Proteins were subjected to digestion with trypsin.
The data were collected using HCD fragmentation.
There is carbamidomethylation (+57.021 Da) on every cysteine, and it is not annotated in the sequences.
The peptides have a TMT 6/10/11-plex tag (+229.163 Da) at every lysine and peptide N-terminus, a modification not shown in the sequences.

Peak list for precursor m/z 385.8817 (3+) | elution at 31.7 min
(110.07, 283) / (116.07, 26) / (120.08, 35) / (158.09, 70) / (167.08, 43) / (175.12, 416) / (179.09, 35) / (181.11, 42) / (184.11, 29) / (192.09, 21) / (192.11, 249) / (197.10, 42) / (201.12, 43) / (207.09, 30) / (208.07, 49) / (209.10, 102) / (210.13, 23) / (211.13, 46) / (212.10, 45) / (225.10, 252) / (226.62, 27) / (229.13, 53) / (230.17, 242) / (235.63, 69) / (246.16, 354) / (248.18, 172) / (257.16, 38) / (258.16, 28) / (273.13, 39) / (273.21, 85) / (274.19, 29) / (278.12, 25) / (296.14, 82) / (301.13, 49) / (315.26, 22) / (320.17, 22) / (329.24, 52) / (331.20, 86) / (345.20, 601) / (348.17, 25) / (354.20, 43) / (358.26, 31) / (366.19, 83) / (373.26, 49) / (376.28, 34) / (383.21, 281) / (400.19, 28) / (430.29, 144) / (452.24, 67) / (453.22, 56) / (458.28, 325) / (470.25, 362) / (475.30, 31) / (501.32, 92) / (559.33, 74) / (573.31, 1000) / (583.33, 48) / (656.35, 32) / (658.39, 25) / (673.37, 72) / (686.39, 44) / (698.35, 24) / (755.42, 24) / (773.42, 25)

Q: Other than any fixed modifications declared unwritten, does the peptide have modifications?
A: No, there is none to report.

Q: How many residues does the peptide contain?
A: Residues: 8.

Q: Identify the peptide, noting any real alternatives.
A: DLDLSHAR - secure

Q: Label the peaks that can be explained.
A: 175.12 = y1, 246.16 = y2, 383.21 = y3, 192.11 = y3 2+, 470.25 = y4, 235.63 = y4 2+, 583.33 = y5, 698.35 = y6, 345.20 = b1, 458.28 = b2, 573.31 = b3, 686.39 = b4, 773.42 = b5, 158.09 = y1-NH3, 229.13 = y2-NH3, 366.19 = y3-NH3, 452.24 = y4-H2O, 453.22 = y4-NH3, 226.62 = y4-H2O 2+, 430.29 = a2, 658.39 = a4, 181.11 = internal HA-CO, 197.10 = internal SH-CO, 201.12 = internal LS, 207.09 = internal SH-H2O, 209.10 = internal HA, 225.10 = internal SH, 278.12 = internal SHA-H2O, 296.14 = internal SHA, 110.07 = Imm-H, 230.17 = tag ion

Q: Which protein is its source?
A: Reelin (RELN, P78509, Homo sapiens), residues 2217 to 2224; it is shared, with other genes numbering 1.